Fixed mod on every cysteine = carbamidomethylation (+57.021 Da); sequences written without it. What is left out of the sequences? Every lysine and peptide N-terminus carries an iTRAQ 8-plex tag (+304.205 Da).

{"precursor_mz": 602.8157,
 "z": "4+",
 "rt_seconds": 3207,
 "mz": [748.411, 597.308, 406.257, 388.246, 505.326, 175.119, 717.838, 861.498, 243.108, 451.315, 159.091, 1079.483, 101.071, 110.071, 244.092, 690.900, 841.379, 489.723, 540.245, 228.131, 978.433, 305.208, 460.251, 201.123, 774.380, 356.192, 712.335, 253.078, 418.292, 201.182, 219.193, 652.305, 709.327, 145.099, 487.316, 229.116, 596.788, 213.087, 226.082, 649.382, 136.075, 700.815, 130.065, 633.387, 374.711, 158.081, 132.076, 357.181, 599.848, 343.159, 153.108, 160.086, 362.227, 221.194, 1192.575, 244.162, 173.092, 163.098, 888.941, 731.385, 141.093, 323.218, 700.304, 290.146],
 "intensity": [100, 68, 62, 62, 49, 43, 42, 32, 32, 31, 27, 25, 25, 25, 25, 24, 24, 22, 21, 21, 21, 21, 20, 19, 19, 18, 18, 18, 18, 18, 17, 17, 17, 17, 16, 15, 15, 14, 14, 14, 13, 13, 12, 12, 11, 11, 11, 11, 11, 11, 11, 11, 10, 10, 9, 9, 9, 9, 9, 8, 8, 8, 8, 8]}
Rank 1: TVQDLINQLTHEDHGIDR
ID confidence: 0.99
Modified residues: only the fixed ones
Share of listed intensity explained: 62%
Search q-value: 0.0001
Peptide ends: one end was not made by the enzyme
Assignments:
m/z 101.071: Q immonium
m/z 110.071: H immonium
m/z 175.119: y1
m/z 201.123: internal DL-CO
m/z 229.116: internal DL
m/z 243.108: internal NQ
m/z 244.092: internal QD
m/z 290.146: y2
m/z 343.159: internal VQD
m/z 356.192: internal INQ
m/z 406.257: b1
m/z 460.251: y4
m/z 487.316: b2-H2O
m/z 489.723: y8++
m/z 505.326: b2
m/z 540.245: y9++
m/z 596.788: y10++
m/z 597.308: y5
m/z 633.387: b3
m/z 652.305: y11-NH3++
m/z 709.327: y12-NH3++
m/z 712.335: y6
m/z 717.838: y12++
m/z 731.385: b4-NH3
m/z 748.411: b4
m/z 774.380: y13++
m/z 841.379: y7
m/z 861.498: b5
m/z 978.433: y8
m/z 1079.483: y9
m/z 1192.575: y10

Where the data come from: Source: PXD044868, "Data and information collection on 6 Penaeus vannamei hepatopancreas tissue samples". The origin of the sample is Penaeus vannamei. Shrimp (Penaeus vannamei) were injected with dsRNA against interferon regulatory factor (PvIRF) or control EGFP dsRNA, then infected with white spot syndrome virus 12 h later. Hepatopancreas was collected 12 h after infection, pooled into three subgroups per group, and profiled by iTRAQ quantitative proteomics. Sample details: material: hepatopancreas; treatment: white spot syndrome virus infection; time: 12 h post infection. Digest: trypsin. Mass spectrometer used: Q Exactive HF.